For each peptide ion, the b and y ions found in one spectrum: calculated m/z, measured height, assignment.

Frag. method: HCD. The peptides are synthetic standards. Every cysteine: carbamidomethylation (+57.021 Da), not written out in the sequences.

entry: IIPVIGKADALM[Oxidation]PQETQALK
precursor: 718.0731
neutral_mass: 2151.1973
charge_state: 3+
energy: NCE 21
mzs: [147.113, 227.175, 260.197, 423.297, 457.751, 489.803, 531.268, 536.381, 546.345, 587.810, 619.862, 689.383, 808.919, 817.441, 865.461, 914.494, 914.995, 963.522, 978.598, 1061.530, 1238.718]
intensities: [3, 9, 1, 1, 23, 1, 7, 1, 2, 1, 4, 1, 6, 2, 8, 100, 36, 30, 1, 3, 3]
ion: ["y1+", "b2+", "y2+", "b4+", "y8++", "b10++", "y9++", "b5+", "b11++", "y10++", "b12++", "y6+", "y15++", "y7+", "y16++", "y8+", "y17++", "y18++", "b10+", "y9+", "b12+"]

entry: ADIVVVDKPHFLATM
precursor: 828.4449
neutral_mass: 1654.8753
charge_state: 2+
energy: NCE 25
mzs: [150.058, 187.071, 251.106, 300.155, 322.143, 399.224, 435.227, 498.292, 537.801, 579.802, 582.296, 597.361, 611.335, 629.337, 667.877, 678.871, 703.396, 712.388, 719.354, 735.413, 753.919, 792.926, 816.407, 840.483, 937.535, 944.502, 1059.529, 1074.594, 1158.598, 1221.663, 1257.666, 1334.747, 1356.734, 1405.784]
intensities: [3, 3, 15, 92, 5, 100, 5, 65, 18, 3, 6, 26, 40, 19, 57, 23, 86, 7, 3, 16, 35, 2, 22, 3, 2, 17, 34, 9, 52, 6, 43, 3, 8, 3]
ion: ["y1+", "b2+", "y2+", "b3+", "y3+", "b4+", "y4+", "b5+", "b10++", "y10++", "y5+", "b6+", "b11++", "y11++", "b12++", "y12++", "b13++", "b7+", "y6+", "y13++", "b14++", "y14++", "y7+", "b8+", "b9+", "y8+", "y9+", "b10+", "y10+", "b11+", "y11+", "b12+", "y12+", "b13+"]

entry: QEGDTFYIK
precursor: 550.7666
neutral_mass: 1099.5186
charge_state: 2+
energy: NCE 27
mzs: [147.113, 258.108, 260.197, 315.130, 336.192, 393.705, 422.216, 423.260, 430.157, 486.737, 531.205, 570.329, 671.376, 678.273, 786.403, 841.336, 843.425, 972.467]
intensities: [80, 19, 49, 2, 3, 1, 1, 50, 1, 1, 1, 42, 61, 2, 14, 2, 100, 12]
ion: ["y1+", "b2+", "y2+", "b3+", "y5++", "y6++", "y7++", "y3+", "b4+", "y8++", "b5+", "y4+", "y5+", "b6+", "y6+", "b7+", "y7+", "y8+"]

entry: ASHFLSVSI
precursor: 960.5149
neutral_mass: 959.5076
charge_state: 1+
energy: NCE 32
mzs: [219.134, 296.135, 443.204, 556.288, 643.320, 742.388, 802.446, 829.420]
intensities: [2, 100, 81, 29, 19, 4, 3, 3]
ion: ["y2+", "b3+", "b4+", "b5+", "b6+", "b7+", "y7+", "b8+"]

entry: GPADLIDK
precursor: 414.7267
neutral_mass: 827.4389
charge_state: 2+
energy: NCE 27
mzs: [147.113, 155.081, 226.119, 262.140, 341.146, 375.224, 386.216, 488.308, 603.335, 674.372]
intensities: [40, 52, 18, 19, 6, 14, 81, 14, 35, 100]
ion: ["y1+", "b2+", "b3+", "y2+", "b4+", "y3+", "y7++", "y4+", "y5+", "y6+"]

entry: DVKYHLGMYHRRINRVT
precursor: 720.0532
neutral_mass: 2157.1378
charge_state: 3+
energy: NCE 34
mzs: [110.071, 120.066, 215.103, 343.198, 375.235, 379.735, 506.261, 602.362, 673.367, 701.878, 756.404, 758.420, 826.949, 892.462, 908.481, 972.529]
intensities: [30, 13, 12, 9, 8, 5, 34, 7, 6, 54, 9, 44, 100, 5, 72, 18]
ion: ["immonium H", "y1+", "b2+", "b3+", "y3+", "y6++", "b4+", "y5+", "y10++", "y11++", "b6+", "y12++", "y13++", "b14++", "y14++", "y15++"]

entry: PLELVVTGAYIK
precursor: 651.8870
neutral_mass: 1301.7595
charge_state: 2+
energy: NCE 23
mzs: [147.113, 211.144, 260.197, 340.187, 423.260, 453.271, 494.297, 546.819, 551.319, 552.339, 603.361, 751.435, 752.455, 850.503, 963.587, 1043.577, 1092.630, 1156.661, 1205.714]
intensities: [21, 83, 9, 76, 14, 74, 5, 8, 33, 73, 14, 100, 43, 75, 36, 6, 71, 6, 11]
ion: ["y1+", "b2+", "y2+", "b3+", "y3+", "b4+", "y4+", "y10++", "y5+", "b5+", "y11++", "y7+", "b7+", "y8+", "y9+", "b10+", "y10+", "b11+", "y11+"]

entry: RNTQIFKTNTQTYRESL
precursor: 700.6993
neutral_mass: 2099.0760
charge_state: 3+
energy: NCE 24
mzs: [132.102, 219.134, 250.632, 271.151, 307.174, 372.199, 380.709, 444.756, 495.280, 499.251, 500.258, 504.278, 552.301, 556.273, 602.825, 606.796, 613.342, 666.855, 667.341, 670.844, 717.378, 744.378, 760.410, 768.389, 798.910, 800.920, 876.961, 888.505, 896.447, 941.482, 984.998, 997.495, 1111.538, 1212.585, 1340.680]
intensities: [8, 11, 7, 2, 8, 6, 3, 4, 52, 3, 33, 16, 34, 3, 17, 10, 80, 17, 38, 28, 11, 15, 100, 64, 5, 3, 3, 43, 40, 4, 3, 38, 36, 43, 8]
ion: ["y1+", "y2+", "b4++", "b2+", "b5++", "b3+", "b6++", "b7++", "b8++", "y8++", "b4+", "y4+", "b9++", "y9++", "b10++", "y10++", "b5+", "b11++", "y5+", "y11++", "b12++", "y12++", "b6+", "y6+", "b13++", "y13++", "b14++", "b7+", "y7+", "b15++", "b16++", "y8+", "y9+", "y10+", "y11+"]

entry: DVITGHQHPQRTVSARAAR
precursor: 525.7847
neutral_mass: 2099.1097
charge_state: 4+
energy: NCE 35
mzs: [175.119, 215.103, 246.156, 272.669, 316.185, 317.193, 328.187, 329.865, 365.720, 372.551, 404.902, 416.243, 429.234, 450.588, 486.256, 493.275, 494.294, 519.602, 538.961, 557.968, 591.651, 595.315, 606.850, 618.994, 629.345, 631.363, 662.368, 675.379, 739.408, 751.373, 807.938, 836.449, 886.972]
intensities: [3, 24, 1, 1, 1, 1, 4, 1, 1, 1, 6, 1, 1, 7, 1, 11, 1, 1, 18, 52, 100, 2, 7, 1, 49, 1, 1, 4, 3, 1, 1, 1, 1]
ion: ["y1+", "b2+", "y2+", "y5++", "y6++", "y3+", "b3+", "y9+++", "y7++", "y10+++", "y11+++", "y8++", "b4+", "y12+++", "b5+", "y13+++", "y9++", "b14+++", "y14+++", "y15+++", "y16+++", "b16+++", "y11++", "b17+++", "y17+++", "y6+", "y18+++", "y12++", "y13++", "b7+", "y14++", "y15++", "y16++"]